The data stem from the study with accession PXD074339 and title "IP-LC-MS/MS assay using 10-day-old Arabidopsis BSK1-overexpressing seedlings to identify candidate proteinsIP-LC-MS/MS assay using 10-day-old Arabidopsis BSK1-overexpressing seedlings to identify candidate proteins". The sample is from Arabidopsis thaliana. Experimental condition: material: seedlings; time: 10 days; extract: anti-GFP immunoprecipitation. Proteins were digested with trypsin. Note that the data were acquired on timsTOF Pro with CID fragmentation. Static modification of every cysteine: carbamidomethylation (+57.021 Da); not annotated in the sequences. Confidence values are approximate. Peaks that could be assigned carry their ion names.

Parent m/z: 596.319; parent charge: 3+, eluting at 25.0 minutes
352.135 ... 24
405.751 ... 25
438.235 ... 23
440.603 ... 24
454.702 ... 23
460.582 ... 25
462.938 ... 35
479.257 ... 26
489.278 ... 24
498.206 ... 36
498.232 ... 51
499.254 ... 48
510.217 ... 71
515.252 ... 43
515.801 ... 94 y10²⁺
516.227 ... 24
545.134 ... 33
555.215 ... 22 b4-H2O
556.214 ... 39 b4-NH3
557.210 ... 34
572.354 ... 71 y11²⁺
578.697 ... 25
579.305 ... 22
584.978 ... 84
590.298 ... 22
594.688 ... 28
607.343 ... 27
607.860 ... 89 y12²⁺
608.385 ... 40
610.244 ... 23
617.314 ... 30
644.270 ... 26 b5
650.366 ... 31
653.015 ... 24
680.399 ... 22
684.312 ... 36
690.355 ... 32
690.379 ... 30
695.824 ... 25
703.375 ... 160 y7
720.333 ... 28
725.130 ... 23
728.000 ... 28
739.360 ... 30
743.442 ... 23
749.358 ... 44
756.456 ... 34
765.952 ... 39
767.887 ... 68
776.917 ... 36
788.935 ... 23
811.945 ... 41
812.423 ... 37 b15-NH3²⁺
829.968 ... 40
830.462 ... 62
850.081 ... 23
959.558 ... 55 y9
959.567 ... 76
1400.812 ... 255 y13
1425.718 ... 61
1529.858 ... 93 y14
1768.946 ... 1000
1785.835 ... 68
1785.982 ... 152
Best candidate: QEEWALAKKDEAVAAK
Probability correct: 90%
Modifications: none | Calculated mass: 1785.9261 Da | Matched intensity: 24% | Bond coverage: 7 of 15 | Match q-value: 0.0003 | Neutral mass: 1785.935 Da | Order not shown by the fragments: Q1-E2, D10-K16